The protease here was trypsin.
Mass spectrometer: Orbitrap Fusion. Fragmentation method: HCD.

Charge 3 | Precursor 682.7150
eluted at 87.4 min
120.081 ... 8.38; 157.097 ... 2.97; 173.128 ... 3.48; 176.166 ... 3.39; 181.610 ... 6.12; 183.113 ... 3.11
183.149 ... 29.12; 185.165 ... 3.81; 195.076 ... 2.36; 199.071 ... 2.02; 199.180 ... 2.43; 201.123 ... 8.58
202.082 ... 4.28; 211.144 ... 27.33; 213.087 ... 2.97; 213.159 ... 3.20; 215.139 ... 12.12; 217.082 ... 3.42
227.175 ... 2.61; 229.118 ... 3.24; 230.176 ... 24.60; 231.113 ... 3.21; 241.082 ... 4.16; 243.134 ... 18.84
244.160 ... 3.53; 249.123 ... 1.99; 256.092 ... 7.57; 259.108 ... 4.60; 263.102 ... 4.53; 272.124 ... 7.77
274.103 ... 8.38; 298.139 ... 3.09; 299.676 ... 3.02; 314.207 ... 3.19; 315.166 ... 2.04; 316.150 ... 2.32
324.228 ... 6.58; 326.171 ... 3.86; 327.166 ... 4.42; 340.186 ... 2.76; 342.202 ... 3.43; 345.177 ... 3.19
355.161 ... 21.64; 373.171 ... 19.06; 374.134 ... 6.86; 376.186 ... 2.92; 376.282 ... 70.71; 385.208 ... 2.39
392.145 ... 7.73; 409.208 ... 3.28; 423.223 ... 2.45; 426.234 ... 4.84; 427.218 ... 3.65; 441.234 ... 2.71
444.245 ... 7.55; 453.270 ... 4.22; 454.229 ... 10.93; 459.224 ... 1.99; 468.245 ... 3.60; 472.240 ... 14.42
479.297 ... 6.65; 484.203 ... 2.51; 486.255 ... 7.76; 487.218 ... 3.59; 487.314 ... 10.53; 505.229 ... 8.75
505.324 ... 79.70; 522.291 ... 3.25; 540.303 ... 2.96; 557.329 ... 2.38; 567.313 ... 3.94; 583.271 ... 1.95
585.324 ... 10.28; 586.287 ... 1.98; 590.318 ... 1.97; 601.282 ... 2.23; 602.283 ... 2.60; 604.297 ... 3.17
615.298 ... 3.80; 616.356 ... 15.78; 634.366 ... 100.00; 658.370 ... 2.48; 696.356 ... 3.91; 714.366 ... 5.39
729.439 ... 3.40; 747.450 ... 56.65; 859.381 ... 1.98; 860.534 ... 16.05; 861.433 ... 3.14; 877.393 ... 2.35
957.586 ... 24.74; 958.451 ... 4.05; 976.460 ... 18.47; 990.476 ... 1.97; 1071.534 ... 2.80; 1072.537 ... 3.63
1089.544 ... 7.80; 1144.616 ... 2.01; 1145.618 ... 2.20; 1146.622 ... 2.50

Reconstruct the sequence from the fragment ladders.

A precursor at m/z 682.7150 with charge 3+ means a neutral mass of 2045.123 Da.

In the y series, reading runs from the C-terminus and begins at water plus a proton (19.018):
y? 634.366: +615.348 = an unassigned stretch
y? 747.450: +113.084 = L/I
y? 860.534: +113.084 = L/I
y? 957.586: +97.052 = P
Interval from the last y ion to the full peptide (MH+): 1088.54 = an unassigned stretch

The b ions, taken from the N-terminus, build up from a proton (1.007):
b? 157.097: +156.090 = perhaps R, or G + V (order unknown)
b? 272.124: +115.027 = D
b? 373.171: +101.047 = T
b? 472.240: +99.069 = V
b? 585.324: +113.084 = L/I
b? 714.366: +129.042 = E
b? 861.433: +147.067 = F
b? 976.460: +115.027 = D
b? 1089.544: +113.084 = L/I

That gives [156.090 Da]DTVLEFDLPLL[615.348 Da]; these steps do not settle the rest. L is written for L/I.

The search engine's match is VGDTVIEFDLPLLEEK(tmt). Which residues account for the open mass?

VG weighs 156.090, for the gap of 156.090.
EEK(tmt) weighs 615.343, for the gap of 615.348.
Total: 2045.114 Da calculated, 2045.123 Da from the precursor.

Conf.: 0.99
Fragment assignments: [(120.081, "imm. F"), (157.097, "b2"), (173.128, "int TV-CO"), (183.113, "int TV-H2O"), (183.149, "int LP-CO"), (185.165, "int VI-CO"), (199.071, "int DT-H2O"), (199.180, "int LL-CO"), (201.123, "int TV"), (211.144, "int LP"), (213.159, "int VI"), (215.139, "int IE-CO"), (217.082, "int DT"), (227.175, "int LL"), (229.118, "int DL"), (243.134, "int IE"), (244.160, "y2-H2O 2+"), (256.092, "int GDT-H2O"), (263.102, "int FD"), (272.124, "b3"), (274.103, "int GDT"), (298.139, "int DTV-H2O"), (314.207, "int TVI"), (316.150, "int DTV"), (324.228, "int LPL"), (326.171, "int DLP"), (342.202, "int VIE"), (345.177, "a4"), (355.161, "b4-H2O"), (373.171, "b4"), (374.134, "int EFD-H2O"), (376.186, "int FDL"), (392.145, "int EFD"), (444.245, "a5"), (453.270, "int PLLE"), (454.229, "b5-H2O"), (472.240, "b5"), (479.297, "y6 2+"), (505.229, "int IEFD"), (557.329, "a6"), (567.313, "b6-H2O"), (585.324, "b6"), (616.356, "y3-H2O"), (634.366, "y3"), (658.370, "y9-NH3 2+"), (696.356, "b7-H2O"), (714.366, "b7"), (729.439, "y4-H2O"), (747.450, "y4"), (860.534, "y5"), (861.433, "b8"), (957.586, "y6"), (958.451, "b9-H2O"), (976.460, "b9"), (1071.534, "b10-H2O"), (1072.537, "b10-H2O isotope"), (1089.544, "b10")]